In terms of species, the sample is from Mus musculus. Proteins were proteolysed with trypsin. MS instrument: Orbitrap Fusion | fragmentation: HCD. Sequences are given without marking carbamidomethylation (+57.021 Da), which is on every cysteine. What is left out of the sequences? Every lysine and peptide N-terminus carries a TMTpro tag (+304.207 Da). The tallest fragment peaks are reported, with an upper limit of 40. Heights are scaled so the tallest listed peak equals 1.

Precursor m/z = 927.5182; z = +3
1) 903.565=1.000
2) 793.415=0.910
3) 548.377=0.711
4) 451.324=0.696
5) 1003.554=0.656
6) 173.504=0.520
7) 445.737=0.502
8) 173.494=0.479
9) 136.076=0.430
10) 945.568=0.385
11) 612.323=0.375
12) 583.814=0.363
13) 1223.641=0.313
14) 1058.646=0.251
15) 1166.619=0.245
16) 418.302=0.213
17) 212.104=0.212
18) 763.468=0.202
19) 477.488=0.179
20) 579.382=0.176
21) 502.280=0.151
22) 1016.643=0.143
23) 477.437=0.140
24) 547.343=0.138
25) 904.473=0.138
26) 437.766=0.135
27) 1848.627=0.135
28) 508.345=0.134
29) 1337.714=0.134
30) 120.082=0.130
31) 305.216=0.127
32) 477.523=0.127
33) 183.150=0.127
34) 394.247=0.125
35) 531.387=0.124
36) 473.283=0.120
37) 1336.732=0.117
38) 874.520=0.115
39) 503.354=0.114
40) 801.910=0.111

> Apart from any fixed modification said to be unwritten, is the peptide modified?
No reportable modification.

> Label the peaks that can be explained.
451.324 y(1)+ +K | 579.382 y(2)+ +Q | 903.565 y(5)+ +PNI | 1016.643 y(6)+ +I | 547.343 b(2)+ +EI | 793.415 b(4)+ +MD | 1003.554 b(6)+ +PL | 1166.619 b(7)+ +Y | 1223.641 b(8)+ +G | 1336.732 b(9)+ +I | 212.104 int PN | 136.076 immonium Y | 305.216 cleaved tag

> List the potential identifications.
  EIMDPLYGIAEVEIPNIQK, probability 0.98

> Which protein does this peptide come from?
Rho GTPase-activating protein 17 (Arhgap17, Q3UIA2), residues 118 to 136.

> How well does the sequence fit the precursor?
Calculation gives m/z 927.5182, hence an error of 0.0 ppm.